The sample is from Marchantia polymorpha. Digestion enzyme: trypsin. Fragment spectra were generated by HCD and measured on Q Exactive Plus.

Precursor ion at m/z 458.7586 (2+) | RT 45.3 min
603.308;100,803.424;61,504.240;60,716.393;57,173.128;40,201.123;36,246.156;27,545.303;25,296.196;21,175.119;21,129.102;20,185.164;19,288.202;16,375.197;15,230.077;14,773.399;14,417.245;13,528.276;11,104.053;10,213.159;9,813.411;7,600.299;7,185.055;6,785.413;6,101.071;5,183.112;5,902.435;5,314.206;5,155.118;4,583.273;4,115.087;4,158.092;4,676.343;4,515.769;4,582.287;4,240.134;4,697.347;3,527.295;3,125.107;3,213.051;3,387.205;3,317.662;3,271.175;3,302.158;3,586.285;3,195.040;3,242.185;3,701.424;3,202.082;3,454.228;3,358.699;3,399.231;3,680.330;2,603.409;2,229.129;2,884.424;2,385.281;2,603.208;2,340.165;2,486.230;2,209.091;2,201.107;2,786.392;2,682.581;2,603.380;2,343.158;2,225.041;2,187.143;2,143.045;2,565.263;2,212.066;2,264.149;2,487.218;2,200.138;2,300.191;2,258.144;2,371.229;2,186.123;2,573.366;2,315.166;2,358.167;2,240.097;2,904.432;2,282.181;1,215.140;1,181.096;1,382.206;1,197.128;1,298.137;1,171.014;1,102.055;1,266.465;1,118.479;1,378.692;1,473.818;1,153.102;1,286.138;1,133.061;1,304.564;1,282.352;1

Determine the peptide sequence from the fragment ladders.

Precursor m/z = 458.7586, charge = 2+, neutral mass = 915.503 Da.

y ladder, starting at 19.018 for water plus a proton, read from the C-terminus:
y1 175.119: +156.101 = R
y2 246.156: +71.037 = A
y3 375.197: +129.041 = E
y4 504.240: +129.043 = E
y5 603.308: +99.068 = V
y6 716.393: +113.085 = L/I
y7 803.424: +87.031 = S
End of the y ladder to MH+: 113.09 = L/I

b-ion series, N-terminus onward, starting at 1.007 (a proton):
b2 201.123: +200.116 = a gap that may be L/I + S, or T + V (this step gives no order)
b3 314.206: +113.083 = L/I

Record: peptide LSIVEEAR, matched; mass 915.503 Da, calculated. The ladders do not distinguish L from I.

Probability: 0.99
Labelled peaks:
102.055: imm(E)
158.092: y1-NH3
173.128: a2
175.119: y1
183.112: b2-H2O
185.164: int IV-CO
201.123: b2
213.159: int IV
229.129: y2-NH3
246.156: y2
282.181: int SIV-H2O
296.196: b3-H2O
300.191: int SIV
302.158: y5²⁺
314.206: b3
358.167: y3-NH3
358.699: y6²⁺
375.197: y3
486.230: y4-H2O
487.218: y4-NH3
504.240: y4
586.285: y5-NH3
603.308: y5
716.393: y6
785.413: y7-H2O
786.392: y7-NH3
803.424: y7
Likely co-fragmented peptide: DNIKEPMQEIR (3+), giving b2 230.077, y2 288.202, b3 343.158, y3 417.245, y4 545.303, b5 600.299, y5 676.343, b6 697.347, y6 773.399, y7 902.435